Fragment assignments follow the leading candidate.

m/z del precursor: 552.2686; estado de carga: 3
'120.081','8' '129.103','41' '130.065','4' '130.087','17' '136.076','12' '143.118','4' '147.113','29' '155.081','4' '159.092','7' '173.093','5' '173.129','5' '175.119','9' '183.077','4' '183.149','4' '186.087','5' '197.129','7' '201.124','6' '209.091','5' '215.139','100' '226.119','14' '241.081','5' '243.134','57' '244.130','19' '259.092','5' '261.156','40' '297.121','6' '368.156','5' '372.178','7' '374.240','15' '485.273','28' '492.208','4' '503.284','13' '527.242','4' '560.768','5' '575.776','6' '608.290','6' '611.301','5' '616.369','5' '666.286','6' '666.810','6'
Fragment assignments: y1 +K = 147.113; y2 +N = 261.156; y3 +L = 374.240; y4 +E(+23.96) = 527.242; b2 +LE = 243.134; b3 +E = 372.178; y1-18 = 129.103; y1-17 = 130.087; y2-17 = 244.130; a2 = 215.139; internal-AT-18 = 155.081; internal-AT = 173.093; internal-AGG = 186.087; internal-EE-18 = 241.081; internal-EE = 259.092
Matches:
1) LEEAGGATSAQIELNK plus an aluminium ion in place of three protons (+23.958 Da), site not determined - 40%
2) another sequence or form - 60%

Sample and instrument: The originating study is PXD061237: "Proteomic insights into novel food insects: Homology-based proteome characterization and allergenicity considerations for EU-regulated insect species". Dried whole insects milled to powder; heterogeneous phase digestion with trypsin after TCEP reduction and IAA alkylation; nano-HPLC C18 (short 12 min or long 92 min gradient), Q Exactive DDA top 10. The protease used was trypsin. For these measurements the instrument was Q Exactive HF.